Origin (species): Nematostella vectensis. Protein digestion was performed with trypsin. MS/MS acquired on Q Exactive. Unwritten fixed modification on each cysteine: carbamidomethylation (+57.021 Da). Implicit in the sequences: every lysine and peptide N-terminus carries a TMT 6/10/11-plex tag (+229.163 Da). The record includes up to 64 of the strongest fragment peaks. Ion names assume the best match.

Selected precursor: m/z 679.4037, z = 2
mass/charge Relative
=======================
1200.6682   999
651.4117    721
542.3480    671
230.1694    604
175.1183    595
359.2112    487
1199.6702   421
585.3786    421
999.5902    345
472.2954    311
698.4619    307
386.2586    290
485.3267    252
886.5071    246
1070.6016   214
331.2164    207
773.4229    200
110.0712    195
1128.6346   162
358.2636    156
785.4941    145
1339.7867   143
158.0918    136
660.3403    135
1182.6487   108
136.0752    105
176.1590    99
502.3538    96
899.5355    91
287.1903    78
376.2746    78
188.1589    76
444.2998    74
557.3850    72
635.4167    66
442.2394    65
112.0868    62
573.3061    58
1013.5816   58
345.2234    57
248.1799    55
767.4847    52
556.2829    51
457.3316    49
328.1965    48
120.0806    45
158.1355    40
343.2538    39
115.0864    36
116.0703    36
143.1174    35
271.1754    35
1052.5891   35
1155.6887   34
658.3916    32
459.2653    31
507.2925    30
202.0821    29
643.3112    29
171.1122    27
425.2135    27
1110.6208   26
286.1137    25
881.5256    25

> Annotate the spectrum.
y1 +R = 175.1183, y3 +GL = 345.2234, y4 +N = 459.2653, y5 +N = 573.3061, y6 +S = 660.3403, y7 +L = 773.4229, y8 +L = 886.5071, y9 +L = 999.5902, b1 +E = 359.2112, b2 +L = 472.2954, b3 +L = 585.3786, b4 +L = 698.4619, b5 +S = 785.4941, b6 +N = 899.5355, b7 +N = 1013.5816, b8 +G = 1070.6016, y1-17 = 158.0918, y2-17 = 271.1754, y3-17 = 328.1965, y4-17 = 442.2394, y5-17 = 556.2829, y6-17 = 643.3112, b5-18 = 767.4847, b6-18 = 881.5256, b8-18 = 1052.5891, a1 = 331.2164, a2 = 444.2998, a3 = 557.3850, internal GL-28 = 143.1174, internal GL = 171.1122, internal SN = 202.0821, internal NNG = 286.1137, immonium R-17 = 112.0868, whole tag = 230.1694

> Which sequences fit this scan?
ELLLSNNGLR
Match confidence: 0.99

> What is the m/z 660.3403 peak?
Peak m/z 660.3403 -> y6: the last 6 residues (SNNGLR), charge 1+.

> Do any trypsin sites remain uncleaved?
No site was missed.

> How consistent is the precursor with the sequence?
Error in ppm: 0.0 (calculated m/z 679.4037).